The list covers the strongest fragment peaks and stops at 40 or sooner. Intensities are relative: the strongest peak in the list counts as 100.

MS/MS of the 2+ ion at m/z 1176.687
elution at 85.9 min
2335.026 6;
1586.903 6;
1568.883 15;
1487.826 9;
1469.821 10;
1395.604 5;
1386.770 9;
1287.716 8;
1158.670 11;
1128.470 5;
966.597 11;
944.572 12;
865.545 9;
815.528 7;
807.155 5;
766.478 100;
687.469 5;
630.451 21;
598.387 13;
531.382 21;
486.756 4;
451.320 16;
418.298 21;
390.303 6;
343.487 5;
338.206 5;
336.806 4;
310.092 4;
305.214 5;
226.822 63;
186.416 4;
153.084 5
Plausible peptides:
#1 [TMTpro]-ILVGQEVDEVTVPAFK[TMTpro] (0.99)
PTMs: a TMTpro tag on the N-terminus and a TMTpro tag on K16; Chemical formula: C96[13C]14H180N20[15N]4O31; Calculated mass: 2351.3597 Da; Bond coverage: 13 of 15; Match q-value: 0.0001; Protein: ATP synthase epsilon chain (atpC, Q6MGM8); Position in protein: 14-29; Order taken from the database: V7-D8, P13-A14
Ion assignments: {"305.214": "intact tag", "390.303": "a1", "418.298": "b1", "451.320": "y1", "531.382": "b2", "598.387": "y2", "630.451": "b3", "687.469": "b4", "766.478": "y4", "815.528": "b5", "865.545": "y5", "944.572": "b6", "966.597": "y6", "1158.670": "b8", "1287.716": "b9", "1386.770": "b10", "1469.821": "b11-H2O", "1487.826": "b11", "1568.883": "b12-H2O", "1586.903": "b12"}

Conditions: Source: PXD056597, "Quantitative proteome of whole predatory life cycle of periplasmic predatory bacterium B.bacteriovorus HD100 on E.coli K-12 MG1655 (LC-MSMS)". The biological material was derived from Bdellovibrio bacteriovorus HD100. Recorded for this sample: strain: HD100 and K-12 MG1655; material: cell pellet; genotype: wild type; medium: Ca/HEPES buffer. Digestion of the proteins employed trypsin. Source instrument: Orbitrap Fusion Lumos.